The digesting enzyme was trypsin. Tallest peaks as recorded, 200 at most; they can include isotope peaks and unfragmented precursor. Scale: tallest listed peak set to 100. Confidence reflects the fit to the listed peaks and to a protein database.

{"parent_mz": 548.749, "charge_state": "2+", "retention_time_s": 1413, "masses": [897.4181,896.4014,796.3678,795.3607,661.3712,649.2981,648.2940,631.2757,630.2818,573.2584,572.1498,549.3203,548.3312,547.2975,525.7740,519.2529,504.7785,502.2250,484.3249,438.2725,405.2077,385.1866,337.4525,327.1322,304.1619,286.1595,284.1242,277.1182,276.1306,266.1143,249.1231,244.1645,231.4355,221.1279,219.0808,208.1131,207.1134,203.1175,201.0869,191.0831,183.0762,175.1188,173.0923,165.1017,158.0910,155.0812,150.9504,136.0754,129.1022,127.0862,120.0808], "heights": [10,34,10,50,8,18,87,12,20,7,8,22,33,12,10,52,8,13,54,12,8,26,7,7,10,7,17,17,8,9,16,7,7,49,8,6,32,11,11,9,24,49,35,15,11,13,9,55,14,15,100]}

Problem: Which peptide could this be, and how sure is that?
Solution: EATFENTER
Match confidence: almost certain

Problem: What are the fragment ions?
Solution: y1 at 175.1188; y2 at 304.1619; y3 at 405.2077; y4 at 519.2529; y5 at 648.2940; y6 at 795.3607; y7 at 896.4014; b2 at 201.0869; y1-NH3 at 158.0910; y4-NH3 at 502.2250; y5-H2O at 630.2818; y5-NH3 at 631.2757; b2-H2O at 183.0762; b3-H2O at 284.1242; a2 at 173.0923; internal TF-CO at 221.1279; internal TF at 249.1231; internal FE at 277.1182; F immonium at 120.0808; y5 isotope at 649.2981; y6 isotope at 796.3678

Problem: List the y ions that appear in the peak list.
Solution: y1, y2, y3, y4, y5, y6 and y7.

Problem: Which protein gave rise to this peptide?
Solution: PH domain-containing protein (PTSG_02497, F2U2D2, Salpingoeca rosetta), residues 445 to 453.

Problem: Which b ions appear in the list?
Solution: b2.